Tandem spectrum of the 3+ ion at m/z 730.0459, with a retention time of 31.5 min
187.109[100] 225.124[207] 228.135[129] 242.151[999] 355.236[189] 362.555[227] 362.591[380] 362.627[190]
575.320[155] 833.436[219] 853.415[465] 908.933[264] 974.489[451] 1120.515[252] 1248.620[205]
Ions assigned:
225.124 → b(2)-NH3
242.151 → b(2)
355.236 → b(3)
575.320 → y(4)
853.415 → y(14)^2
908.933 → y(15)-NH3^2
1120.515 → y(9)
1248.620 → y(10)
Best candidate: LQLQLDQTKTDAEEK[Carboxymethyl]QNK
ID confidence: less likely, 30%
Alternative assignments: LQLQLDQTKTDAEEKQNK[Carboxymethyl] (less likely, 5%)
Localization is not certain.
Measured neutral mass: 2187.116 Da

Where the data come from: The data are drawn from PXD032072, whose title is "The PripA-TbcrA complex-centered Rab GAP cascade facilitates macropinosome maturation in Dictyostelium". The sample analysed here came from Dictyostelium discoideum. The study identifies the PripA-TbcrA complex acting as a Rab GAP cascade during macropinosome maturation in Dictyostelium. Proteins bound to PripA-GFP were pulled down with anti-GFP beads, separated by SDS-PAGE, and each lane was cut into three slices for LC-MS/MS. Cleavage enzyme: trypsin. MS2 spectra: HCD, acquired on Q Exactive.